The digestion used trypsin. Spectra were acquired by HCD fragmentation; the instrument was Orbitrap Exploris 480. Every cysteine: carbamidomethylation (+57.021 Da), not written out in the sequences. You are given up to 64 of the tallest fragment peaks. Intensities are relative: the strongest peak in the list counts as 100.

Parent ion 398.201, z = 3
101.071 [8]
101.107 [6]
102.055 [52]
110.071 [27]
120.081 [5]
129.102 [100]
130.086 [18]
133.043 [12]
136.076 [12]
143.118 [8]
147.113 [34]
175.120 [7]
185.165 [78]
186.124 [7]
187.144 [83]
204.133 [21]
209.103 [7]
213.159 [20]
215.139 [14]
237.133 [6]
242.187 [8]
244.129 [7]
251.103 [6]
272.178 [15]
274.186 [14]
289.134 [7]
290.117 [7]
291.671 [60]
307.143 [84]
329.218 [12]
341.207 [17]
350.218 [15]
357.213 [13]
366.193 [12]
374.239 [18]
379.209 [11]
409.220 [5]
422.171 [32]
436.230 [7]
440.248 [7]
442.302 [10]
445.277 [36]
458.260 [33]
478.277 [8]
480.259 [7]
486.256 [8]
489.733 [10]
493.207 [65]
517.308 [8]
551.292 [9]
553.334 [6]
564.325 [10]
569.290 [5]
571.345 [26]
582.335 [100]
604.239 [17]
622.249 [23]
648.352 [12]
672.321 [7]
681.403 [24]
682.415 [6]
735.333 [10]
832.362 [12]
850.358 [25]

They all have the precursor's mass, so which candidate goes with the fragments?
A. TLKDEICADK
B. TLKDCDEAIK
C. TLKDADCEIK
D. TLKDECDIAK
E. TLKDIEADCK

Selected: E, TLKDIEADCK. b and y ion matches: 7 for A, 6 for B, 6 for C, 6 for D and 11 for E.

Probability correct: 0.99
Fragment ions: 129.102 is y(1)-H2O | 307.143 is y(2) | 187.144 is a(2) | 493.207 is y(4) | 102.055 is Imm-E | 147.113 is y(1) | 458.260 is b(4) | 422.171 is y(3) | 571.345 is b(5) | 850.358 is y(7) | 622.249 is y(5) | 130.086 is y(1)-NH3 | 604.239 is y(5)-H2O | 215.139 is b(2) | 357.213 is internal LKD | 133.043 is Imm-C(cam) | 735.333 is y(6) | 489.733 is y(8)(2+) | 486.256 is internal KDIE | 290.117 is y(2)-NH3 | 289.134 is y(2)-H2O | 440.248 is b(4)-H2O | 101.107 is Imm-K | 553.334 is b(5)-H2O